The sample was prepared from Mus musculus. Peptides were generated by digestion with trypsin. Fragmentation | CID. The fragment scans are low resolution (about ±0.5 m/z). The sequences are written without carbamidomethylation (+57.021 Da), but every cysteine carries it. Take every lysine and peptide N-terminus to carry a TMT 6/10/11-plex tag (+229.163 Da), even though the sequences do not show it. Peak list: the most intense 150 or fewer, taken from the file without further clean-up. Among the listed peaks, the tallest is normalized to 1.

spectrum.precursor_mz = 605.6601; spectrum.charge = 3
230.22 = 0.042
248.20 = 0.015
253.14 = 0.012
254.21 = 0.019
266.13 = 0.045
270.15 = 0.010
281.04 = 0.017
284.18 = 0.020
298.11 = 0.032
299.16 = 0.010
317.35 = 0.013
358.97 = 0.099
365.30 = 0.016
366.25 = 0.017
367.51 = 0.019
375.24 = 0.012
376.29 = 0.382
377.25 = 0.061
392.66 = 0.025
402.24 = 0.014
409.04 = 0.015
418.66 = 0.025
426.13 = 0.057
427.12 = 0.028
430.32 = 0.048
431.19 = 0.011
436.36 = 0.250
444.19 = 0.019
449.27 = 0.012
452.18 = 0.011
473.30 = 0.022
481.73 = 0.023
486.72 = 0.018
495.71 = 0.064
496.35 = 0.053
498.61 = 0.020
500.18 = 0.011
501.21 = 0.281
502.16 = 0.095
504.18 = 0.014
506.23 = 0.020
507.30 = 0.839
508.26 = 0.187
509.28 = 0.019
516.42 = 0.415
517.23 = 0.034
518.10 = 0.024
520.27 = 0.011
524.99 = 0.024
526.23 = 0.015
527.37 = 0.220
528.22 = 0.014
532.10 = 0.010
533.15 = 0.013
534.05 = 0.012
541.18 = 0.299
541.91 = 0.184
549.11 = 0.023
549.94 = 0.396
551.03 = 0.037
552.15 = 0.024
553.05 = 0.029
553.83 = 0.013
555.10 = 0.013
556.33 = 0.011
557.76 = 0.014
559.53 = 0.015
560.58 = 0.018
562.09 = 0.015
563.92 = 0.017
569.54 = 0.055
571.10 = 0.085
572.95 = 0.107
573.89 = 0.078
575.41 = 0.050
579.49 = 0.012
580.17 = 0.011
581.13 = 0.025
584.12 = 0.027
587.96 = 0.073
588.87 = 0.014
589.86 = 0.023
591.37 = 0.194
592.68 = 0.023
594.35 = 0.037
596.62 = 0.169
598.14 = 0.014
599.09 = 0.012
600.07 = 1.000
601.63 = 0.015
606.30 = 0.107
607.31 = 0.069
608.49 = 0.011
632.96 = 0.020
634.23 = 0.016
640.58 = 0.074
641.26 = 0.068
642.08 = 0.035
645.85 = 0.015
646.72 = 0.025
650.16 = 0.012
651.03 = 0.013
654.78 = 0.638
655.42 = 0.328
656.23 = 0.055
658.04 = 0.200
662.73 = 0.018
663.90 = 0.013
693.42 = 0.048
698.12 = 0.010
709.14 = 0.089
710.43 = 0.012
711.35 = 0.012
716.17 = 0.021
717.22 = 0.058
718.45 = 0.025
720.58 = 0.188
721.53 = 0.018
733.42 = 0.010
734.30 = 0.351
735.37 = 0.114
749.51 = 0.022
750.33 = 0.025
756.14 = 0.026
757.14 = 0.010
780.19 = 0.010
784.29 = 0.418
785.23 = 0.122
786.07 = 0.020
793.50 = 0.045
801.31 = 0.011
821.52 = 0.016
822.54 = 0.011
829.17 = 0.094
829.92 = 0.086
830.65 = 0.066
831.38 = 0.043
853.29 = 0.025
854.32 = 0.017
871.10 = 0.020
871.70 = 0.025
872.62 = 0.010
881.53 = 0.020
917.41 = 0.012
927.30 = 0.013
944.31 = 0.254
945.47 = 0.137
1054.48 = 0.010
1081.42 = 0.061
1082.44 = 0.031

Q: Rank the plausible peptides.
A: SLAPGECHQVMK, probability 0.99

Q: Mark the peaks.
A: 376.29 = y1; 507.30 = y2; 734.30 = y4; 436.36 = y5 2+; 516.42 = y6 2+; 658.04 = y9 2+; 693.42 = y10 2+; 430.32 = b2; 501.21 = b3; 784.29 = b6; 944.31 = b7; 1081.42 = b8; 541.18 = b8 2+; 654.78 = b10 2+; 720.58 = b11 2+; 377.25 = y1 iso1; 431.19 = b2 iso1; 502.16 = b3 iso1; 508.26 = y2 iso1; 735.37 = y4 iso1; 785.23 = b6 iso1; 945.47 = b7 iso1; 1082.44 = b8 iso1

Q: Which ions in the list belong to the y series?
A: y1, y2, y4, y5, y6, y9 and y10.

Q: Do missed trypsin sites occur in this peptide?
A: No site was missed.

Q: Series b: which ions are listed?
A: b2, b3, b6, b7, b8, b10 and b11.

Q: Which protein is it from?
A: Microtubule-actin cross-linking factor 1, isoforms 1/2/3/4 (Macf1, Q9QXZ0), residues 980 to 991.